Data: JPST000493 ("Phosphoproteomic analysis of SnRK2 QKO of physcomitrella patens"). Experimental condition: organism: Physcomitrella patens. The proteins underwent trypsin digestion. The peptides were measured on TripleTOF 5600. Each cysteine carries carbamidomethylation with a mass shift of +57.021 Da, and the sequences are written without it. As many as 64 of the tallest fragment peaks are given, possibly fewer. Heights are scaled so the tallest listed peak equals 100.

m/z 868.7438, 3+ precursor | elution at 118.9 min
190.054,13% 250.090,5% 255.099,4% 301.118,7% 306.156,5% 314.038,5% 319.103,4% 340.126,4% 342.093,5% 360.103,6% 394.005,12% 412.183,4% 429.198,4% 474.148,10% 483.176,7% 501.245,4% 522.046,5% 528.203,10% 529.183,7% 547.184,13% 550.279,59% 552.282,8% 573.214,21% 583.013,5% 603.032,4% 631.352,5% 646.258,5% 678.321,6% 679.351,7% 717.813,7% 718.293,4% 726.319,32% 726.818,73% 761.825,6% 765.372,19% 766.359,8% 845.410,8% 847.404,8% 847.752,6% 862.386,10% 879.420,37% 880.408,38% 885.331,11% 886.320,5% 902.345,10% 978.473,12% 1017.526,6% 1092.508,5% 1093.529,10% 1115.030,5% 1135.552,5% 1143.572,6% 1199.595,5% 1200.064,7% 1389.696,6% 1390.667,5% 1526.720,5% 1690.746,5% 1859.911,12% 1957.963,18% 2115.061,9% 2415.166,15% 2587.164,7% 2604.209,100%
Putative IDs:
- (ac)-M(ox)EGNGVVAVYHNNGSGLSENQNKK - good
Molecular formula: C107H170N34O40S | Precursor mass error: +2.4 ppm | Bond coverage: 11 of 23 | Order taken from the database: G3-N4, A8-V9, N12-S15, G16-E19, N20-K24
Peak assignments: {"y5": 631.35, "y9": 1017.53, "y13": 1389.70, "y14": 1526.72, "y15^2+": 845.41, "y17": 1859.91, "y20": 2115.06, "y22^2+": 1143.57, "y23": 2415.17, "b1": 190.05, "b5": 547.18, "b6": 646.26, "y23-17^2+": 1199.60, "b2-64": 255.10, "prec": 2604.21}